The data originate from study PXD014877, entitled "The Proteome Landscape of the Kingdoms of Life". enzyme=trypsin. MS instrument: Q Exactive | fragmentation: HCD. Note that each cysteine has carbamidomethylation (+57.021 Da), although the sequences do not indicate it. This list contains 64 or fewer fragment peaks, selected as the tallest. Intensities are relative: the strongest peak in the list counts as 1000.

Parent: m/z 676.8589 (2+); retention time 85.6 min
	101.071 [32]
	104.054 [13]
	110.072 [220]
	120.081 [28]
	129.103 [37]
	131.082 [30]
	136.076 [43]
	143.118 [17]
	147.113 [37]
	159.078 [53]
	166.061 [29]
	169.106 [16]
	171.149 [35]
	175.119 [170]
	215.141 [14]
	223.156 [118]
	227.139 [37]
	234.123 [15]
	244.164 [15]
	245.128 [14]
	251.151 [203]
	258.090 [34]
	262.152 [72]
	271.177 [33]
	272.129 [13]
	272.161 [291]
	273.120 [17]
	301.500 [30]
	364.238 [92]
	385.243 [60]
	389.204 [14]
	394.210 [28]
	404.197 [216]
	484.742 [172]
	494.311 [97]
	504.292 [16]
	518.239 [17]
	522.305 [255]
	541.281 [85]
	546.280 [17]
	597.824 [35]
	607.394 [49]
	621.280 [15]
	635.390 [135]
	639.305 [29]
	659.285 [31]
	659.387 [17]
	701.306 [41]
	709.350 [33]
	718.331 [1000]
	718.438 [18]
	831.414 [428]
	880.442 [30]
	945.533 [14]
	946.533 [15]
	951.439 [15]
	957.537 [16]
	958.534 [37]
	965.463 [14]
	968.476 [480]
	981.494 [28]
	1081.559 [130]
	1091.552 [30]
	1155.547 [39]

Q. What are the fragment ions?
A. 110.072 -> imm H; 131.082 -> a2+; 159.078 -> b2+; 175.119 -> y1+; 223.156 -> int IH-CO; 244.164 -> a3+; 251.151 -> int IH; 272.161 -> b3+; 364.238 -> int IIH; 385.243 -> b4+; 484.742 -> y8++; 494.311 -> a5+; 504.292 -> b5-H2O+; 522.305 -> b5+; 541.281 -> y9++; 597.824 -> y10++; 607.394 -> a6+; 621.280 -> y5+; 635.390 -> b6+; 701.306 -> y6-NH3+; 718.331 -> y6+; 831.414 -> y7+; 951.439 -> y8-NH3+; 968.476 -> y8+; 1081.559 -> y9+

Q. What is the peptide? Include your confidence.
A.
- SAIIHLPNCTAR [99%]

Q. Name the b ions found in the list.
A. b2, b3, b4, b5 and b6.

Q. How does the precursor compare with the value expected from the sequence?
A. Calculated m/z 676.8588 implies an error of +0.1 ppm.

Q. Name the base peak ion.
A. m/z 718.331 is y6+: the last 6 residues (PNCTAR), charge 1+.

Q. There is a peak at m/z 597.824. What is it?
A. The ion at m/z 597.824 is y10++, corresponding to the last 10 residues (IIHLPNCTAR), charge 2+.